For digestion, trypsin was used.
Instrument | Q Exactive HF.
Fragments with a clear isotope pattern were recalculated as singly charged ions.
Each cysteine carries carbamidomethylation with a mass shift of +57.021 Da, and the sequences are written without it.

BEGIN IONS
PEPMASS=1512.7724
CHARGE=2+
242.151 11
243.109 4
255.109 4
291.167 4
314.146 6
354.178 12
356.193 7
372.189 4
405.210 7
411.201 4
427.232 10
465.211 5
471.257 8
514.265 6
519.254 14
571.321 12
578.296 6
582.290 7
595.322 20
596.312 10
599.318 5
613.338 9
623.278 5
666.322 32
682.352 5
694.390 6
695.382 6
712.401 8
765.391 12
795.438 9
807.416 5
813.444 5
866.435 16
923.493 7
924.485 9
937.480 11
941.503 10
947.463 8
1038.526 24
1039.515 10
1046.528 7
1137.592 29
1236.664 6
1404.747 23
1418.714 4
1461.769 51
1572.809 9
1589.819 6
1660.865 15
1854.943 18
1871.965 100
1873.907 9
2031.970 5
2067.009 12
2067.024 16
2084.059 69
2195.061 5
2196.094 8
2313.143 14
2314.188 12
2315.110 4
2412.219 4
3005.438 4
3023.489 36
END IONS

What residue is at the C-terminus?
Lysine, symbol K.

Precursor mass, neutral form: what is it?
First m/z − 1.00728, then × 2: 3023.530 Da.

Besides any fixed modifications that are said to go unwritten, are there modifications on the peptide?
No, there is none to report.

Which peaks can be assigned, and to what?
242.151  b2
243.109  int QN
291.167  y3
314.146  int QNA
354.178  int AQGP
356.193  b3
372.189  int NASV
405.210  y4
411.201  int PNAQ
427.232  b4
514.265  b5
519.254  y5
595.322  b6-H2O
596.312  b6-NH3
613.338  b6
623.278  int PDPNAQ
666.322  y6
694.390  b7-H2O
695.382  b7-NH3
712.401  b7
765.391  y7
795.438  b8-H2O
813.444  b8
866.435  y8
923.493  b9-H2O
924.485  b9-NH3
937.480  y9
941.503  b9
1038.526  y10
1137.592  y11
1236.664  y12
1404.747  y14
1418.714  b14-NH3
1461.769  y15
1572.809  y16-NH3
1589.819  y16
1660.865  y17
1854.943  y19-NH3
1871.965  y19
2067.009  y21-NH3
2084.059  y21
2195.061  y22-NH3
2313.143  y23
2412.219  y24

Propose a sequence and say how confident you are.
IQNASVVTQPDPNAQGPAVVTATVFNNGSK
Chance of being right: 99%

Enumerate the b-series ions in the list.
b2, b3, b4, b5, b6, b7, b8 and b9.